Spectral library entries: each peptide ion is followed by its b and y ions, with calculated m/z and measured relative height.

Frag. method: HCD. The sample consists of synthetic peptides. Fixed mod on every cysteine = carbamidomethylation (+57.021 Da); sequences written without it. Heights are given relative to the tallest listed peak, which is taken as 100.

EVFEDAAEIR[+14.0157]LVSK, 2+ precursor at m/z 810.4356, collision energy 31
147.113 7 y1
229.118 47 b2
234.145 43 y2
376.187 9 b3
500.811 9 y9(2+)
587.791 6 b10(2+)
616.414 26 y5
622.846 9 y11(2+)
696.380 100 y12(2+)
729.498 26 y6
858.541 29 y7
929.578 61 y8
1000.615 54 y9
1115.642 74 y10
1244.684 43 y11
1386.726 11 b12
1391.753 34 y12

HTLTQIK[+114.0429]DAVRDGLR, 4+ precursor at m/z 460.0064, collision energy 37
175.119 32 y1
239.114 45 b2
239.145 3 y6(3+)
308.680 4 y5(2+)
345.224 46 y3
352.198 15 b3
358.214 4 y6(2+)
393.733 66 y7(2+)
451.246 100 y8(2+)
453.246 15 b4
460.251 31 y4
572.315 51 y9(2+)
581.304 13 b5
628.857 24 y10(2+)
692.886 3 y11(2+)
694.388 5 b6
743.410 8 y12(2+)

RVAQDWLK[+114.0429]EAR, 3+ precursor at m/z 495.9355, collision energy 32
175.119 8 y1
228.140 2 b4(2+)
246.156 20 y2
256.177 3 b2
285.653 1 b5(2+)
309.172 5 y4(2+)
327.214 9 b3
365.714 8 y5(2+)
375.199 29 y3
378.693 3 b6(2+)
455.272 13 b4
458.754 3 y6(2+)
556.304 1 b8(2+)
570.299 100 b5
617.337 87 y4
730.421 40 y5
756.379 40 b6
869.463 13 b7
916.500 5 y6
1031.527 3 y7

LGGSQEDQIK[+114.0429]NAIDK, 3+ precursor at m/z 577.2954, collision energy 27
147.113 12 y1
171.113 15 b2
228.134 3 b3
262.140 16 y2
375.224 9 y3
401.725 5 y6(2+)
446.261 5 y4
560.304 23 y5
572.267 3 b6
644.331 4 y10(2+)
687.294 5 b7
708.360 8 y11(2+)
751.876 16 y12(2+)
780.387 25 y13(2+)
802.442 24 y6
808.897 100 y14(2+)
815.353 10 b8
915.526 10 y7
928.437 4 b9
1043.584 5 y8
1158.611 9 y9
1287.654 5 y10

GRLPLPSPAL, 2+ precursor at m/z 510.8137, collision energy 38
132.102 13 y1
203.139 12 y2
214.130 16 b2
300.192 74 y3
317.705 8 b6(2+)
327.214 18 b3
361.221 5 b7(2+)
387.224 5 y4
409.748 4 b8(2+)
424.267 7 b4
484.277 4 y5
537.351 100 b5
634.404 11 b6
721.436 91 b7
818.488 1 b8
889.525 11 b9

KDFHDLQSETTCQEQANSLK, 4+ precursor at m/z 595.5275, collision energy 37
147.113 56 y1
244.129 12 b2
260.197 23 y2
322.145 12 b5(2+)
330.687 4 y6(2+)
347.229 45 y3
378.687 8 b6(2+)
391.198 10 b3
442.717 26 b7(2+)
461.272 48 y4
486.233 45 b8(2+)
528.257 41 b4
532.309 100 y5
539.253 5 y9(2+)
550.754 50 b9(2+)
601.278 40 b10(2+)
651.802 14 b11(2+)
660.367 79 y6
731.817 6 b12(2+)
756.367 37 b6
789.410 65 y7
812.368 4 y14(2+)
884.426 46 b7
917.469 24 y8
971.458 13 b8
1077.499 7 y9
1100.501 22 b9
1201.548 10 b10
1302.596 5 b11

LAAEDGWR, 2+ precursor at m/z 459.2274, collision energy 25
175.119 2 y1
185.128 46 b2
256.166 9 b3
367.167 6 y6(2+)
385.208 2 b4
402.685 2 y7(2+)
418.220 11 y3
533.247 18 y4
662.289 21 y5
733.326 100 y6
804.363 38 y7

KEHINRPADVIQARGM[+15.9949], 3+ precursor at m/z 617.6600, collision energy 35
166.053 26 y1
223.075 12 y2
258.145 24 b2
289.639 1 y5(2+)
346.181 5 y6(2+)
379.176 5 y3
389.720 14 b6(2+)
395.204 26 b3
438.246 5 b7(2+)
450.213 22 y4
473.764 4 b8(2+)
508.288 12 b4
531.278 66 b9(2+)
537.274 4 y10(2+)
578.271 51 y5
580.812 21 b10(2+)
615.325 11 y11(2+)
622.331 3 b5
637.354 14 b11(2+)
672.346 71 y12(2+)
691.356 25 y6
701.383 11 b12(2+)
728.888 96 y13(2+)
736.902 8 b13(2+)
778.432 5 b6
790.424 32 y7
797.418 100 y14(2+)
861.939 53 y15(2+)
905.451 4 y8
1061.549 4 b9
1073.541 12 y10
1160.617 3 b10
1273.701 1 b11